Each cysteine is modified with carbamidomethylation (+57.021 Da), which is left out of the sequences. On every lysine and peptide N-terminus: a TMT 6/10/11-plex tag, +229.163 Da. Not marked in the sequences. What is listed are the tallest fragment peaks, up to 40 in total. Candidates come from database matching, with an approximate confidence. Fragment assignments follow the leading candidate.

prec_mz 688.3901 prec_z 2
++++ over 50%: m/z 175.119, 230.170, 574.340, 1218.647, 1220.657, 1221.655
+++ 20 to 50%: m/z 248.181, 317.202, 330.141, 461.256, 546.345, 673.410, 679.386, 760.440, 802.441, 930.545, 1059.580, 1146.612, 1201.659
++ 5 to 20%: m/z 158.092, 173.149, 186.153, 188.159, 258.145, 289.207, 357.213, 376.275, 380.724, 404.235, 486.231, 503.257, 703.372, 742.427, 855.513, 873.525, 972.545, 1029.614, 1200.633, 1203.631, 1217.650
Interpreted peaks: 175.119: y1 | 503.257: y5 | 703.372: y7 | 802.441: y8 | 972.545: y10 | 1059.580: y11 | 317.202: b1 | 404.235: b2 | 461.256: b3 | 574.340: b4 | 673.410: b5 | 760.440: b6 | 873.525: b7 | 930.545: b8 | 1029.614: b9 | 1201.659: b11 | 158.092: y1-NH3 | 330.141: y3-NH3 | 486.231: y5-NH3 | 742.427: b6-H2O | 855.513: b7-H2O | 289.207: a1 | 546.345: a4 | 679.386: precursor-H2O++ | 258.145: int. SGI | 357.213: int. SGIV | 230.170: intact tag
Call: SSGIVSLGVGDR
Confidence: confident, 99%
PTMs: only the fixed ones; Theoretical neutral mass: 1374.7670 Da; Precursor error: -1.0 ppm; Share of listed intensity explained: 69%; Bonds covered: 10 of 11; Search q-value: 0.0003; From protein: Collagen alpha-3(VI) chain (COL6A3, P12111); Position in protein: 1565-1576; Residues whose order the peaks leave open: G10-D11

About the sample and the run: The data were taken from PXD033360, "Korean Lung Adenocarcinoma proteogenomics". Derived from Homo sapiens. Enzyme: trypsin. MS/MS on Q Exactive, fragmentation by HCD.